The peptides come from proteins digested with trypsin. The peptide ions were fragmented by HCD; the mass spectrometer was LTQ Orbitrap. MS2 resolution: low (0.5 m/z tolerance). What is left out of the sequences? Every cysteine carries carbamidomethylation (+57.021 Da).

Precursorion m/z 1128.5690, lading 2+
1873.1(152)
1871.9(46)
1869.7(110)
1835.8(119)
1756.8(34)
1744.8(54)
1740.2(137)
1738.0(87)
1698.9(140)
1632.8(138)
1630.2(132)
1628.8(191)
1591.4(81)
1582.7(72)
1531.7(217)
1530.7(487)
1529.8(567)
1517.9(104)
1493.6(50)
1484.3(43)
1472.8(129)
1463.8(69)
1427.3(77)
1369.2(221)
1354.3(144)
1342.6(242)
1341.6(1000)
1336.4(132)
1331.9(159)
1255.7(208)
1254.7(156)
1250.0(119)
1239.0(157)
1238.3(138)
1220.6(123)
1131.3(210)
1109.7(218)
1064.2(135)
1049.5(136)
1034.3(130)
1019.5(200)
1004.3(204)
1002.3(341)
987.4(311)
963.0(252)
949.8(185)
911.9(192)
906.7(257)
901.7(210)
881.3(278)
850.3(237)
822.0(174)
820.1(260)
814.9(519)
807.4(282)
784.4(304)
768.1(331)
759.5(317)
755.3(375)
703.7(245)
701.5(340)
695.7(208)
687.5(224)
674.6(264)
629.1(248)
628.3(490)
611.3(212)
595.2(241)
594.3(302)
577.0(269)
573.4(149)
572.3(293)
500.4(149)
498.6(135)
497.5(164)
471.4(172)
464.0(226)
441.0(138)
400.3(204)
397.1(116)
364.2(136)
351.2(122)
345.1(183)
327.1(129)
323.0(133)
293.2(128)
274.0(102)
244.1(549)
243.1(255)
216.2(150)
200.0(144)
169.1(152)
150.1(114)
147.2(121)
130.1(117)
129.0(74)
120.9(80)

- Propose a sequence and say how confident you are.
  #1 VSAQNQVGMSQPTNLEGAVTPK, probability 99%

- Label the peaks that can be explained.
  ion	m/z
y1+	147.2
y2+	244.1
y3+	345.1
y6+	572.3
y7+	701.5
y12+	1254.7
y13+	1341.6
y14+	1472.8
y15+	1529.8
y16+	1628.8
y16++	814.9
y17+	1756.8
b5+	500.4
b6+	628.3
b8+	784.4
b10+	1002.3
y1-H2O+	129.0
y1-NH3+	130.1
y3-H2O+	327.1
b2-H2O+	169.1
b6-NH3+	611.3
y6+ M+1	573.4
b6+ M+1	629.1
y13+ M+1	1342.6
y15+ M+1	1530.7

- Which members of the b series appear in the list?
  b5, b6, b8 and b10.

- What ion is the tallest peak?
  The m/z 1341.6 peak is y13+, meaning the last 13 residues (SQPTNLEGAVTPK), charge 1+.

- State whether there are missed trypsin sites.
  No.